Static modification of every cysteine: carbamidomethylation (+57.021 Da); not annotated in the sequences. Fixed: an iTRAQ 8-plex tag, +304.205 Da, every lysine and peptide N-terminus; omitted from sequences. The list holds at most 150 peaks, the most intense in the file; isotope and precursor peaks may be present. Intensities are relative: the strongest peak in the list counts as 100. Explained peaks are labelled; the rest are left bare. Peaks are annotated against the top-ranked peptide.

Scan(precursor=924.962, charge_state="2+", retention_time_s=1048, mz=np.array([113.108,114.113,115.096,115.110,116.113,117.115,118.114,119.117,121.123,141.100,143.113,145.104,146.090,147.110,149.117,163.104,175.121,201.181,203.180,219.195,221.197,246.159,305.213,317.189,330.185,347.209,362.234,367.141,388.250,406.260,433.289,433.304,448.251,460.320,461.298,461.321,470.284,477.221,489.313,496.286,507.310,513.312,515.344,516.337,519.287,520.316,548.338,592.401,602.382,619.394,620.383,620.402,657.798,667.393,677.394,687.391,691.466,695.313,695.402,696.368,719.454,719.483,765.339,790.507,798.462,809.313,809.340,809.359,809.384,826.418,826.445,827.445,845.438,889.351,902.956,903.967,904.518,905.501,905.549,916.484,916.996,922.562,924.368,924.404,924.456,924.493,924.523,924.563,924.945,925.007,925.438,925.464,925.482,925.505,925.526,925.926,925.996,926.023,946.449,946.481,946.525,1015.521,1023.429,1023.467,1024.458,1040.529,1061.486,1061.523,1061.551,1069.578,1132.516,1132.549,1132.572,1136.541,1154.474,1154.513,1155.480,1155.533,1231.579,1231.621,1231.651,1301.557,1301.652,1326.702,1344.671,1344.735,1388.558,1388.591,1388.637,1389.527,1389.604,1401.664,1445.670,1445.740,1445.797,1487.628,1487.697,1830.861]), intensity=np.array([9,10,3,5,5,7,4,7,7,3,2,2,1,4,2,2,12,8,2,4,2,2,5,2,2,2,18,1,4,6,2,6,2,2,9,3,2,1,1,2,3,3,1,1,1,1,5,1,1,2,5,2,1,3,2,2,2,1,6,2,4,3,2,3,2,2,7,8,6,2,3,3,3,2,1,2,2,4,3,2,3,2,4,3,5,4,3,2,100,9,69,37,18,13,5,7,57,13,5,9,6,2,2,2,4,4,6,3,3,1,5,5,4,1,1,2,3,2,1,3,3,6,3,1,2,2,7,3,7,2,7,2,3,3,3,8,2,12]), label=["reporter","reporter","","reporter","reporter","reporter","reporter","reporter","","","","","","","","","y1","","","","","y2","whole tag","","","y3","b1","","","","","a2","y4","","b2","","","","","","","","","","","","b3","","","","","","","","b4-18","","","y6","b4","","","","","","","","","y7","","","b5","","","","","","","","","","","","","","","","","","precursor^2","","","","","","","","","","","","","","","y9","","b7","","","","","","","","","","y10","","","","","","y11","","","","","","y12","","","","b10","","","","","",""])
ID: GVSFMVDNCSTTAR (prob. 99%)
Mods: only the fixed ones
Formula: C69[13C]7H125N22[15N]O26S2
Calculated monoisotopic mass: 1847.8813 Da
Share of listed intensity explained: 31%
Bonds covered: 11 of 13
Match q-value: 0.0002
Precursor neutral mass: 1847.909 Da
Residues the ladder does not order: V6-D7, C9-S10

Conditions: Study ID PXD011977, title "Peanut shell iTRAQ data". The sample was taken from Arachis hypogaea. Conditions of this sample: run type: fraction series; material: shell; extract: high-pH reversed-phase peptide fraction; itraq channels: mixed treatment conditions. Digestion enzyme: trypsin. Instrument: TripleTOF 5600.